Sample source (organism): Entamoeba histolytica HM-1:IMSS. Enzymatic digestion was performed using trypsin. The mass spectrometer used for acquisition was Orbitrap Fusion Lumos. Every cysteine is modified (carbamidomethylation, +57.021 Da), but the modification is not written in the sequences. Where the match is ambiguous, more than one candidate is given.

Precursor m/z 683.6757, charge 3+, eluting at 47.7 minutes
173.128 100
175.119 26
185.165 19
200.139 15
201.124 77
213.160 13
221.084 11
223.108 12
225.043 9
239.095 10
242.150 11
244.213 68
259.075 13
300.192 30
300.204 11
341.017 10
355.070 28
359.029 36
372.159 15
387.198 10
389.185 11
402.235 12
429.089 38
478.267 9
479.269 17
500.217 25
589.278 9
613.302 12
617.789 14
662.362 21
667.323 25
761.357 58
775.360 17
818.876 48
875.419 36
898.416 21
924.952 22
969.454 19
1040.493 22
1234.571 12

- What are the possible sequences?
  SIVLSTDVGHAAHPNYPDR
Chance of being right: 0.99

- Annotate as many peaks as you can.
  y1 = 175.119, y3 = 387.198, y6 = 761.357, y7 = 898.416, y8 = 969.454, y9 = 1040.493, y10(2+) = 589.278, y11 = 1234.571, y11(2+) = 617.789, y12(2+) = 667.323, y14(2+) = 775.360, y15(2+) = 818.876, y16(2+) = 875.419, y17(2+) = 924.952, b2 = 201.124, b3 = 300.192, a2 = 173.128, int. IV-28 = 185.165, int. IV = 213.160

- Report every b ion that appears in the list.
  b2 and b3.

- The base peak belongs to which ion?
  Ion: a2. m/z: 173.128. Corresponds to the first 2 residues (SI), charge 1+, minus CO.

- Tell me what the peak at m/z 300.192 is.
  What appears at m/z 300.192 is b3, namely the first 3 residues (SIV), charge 1+.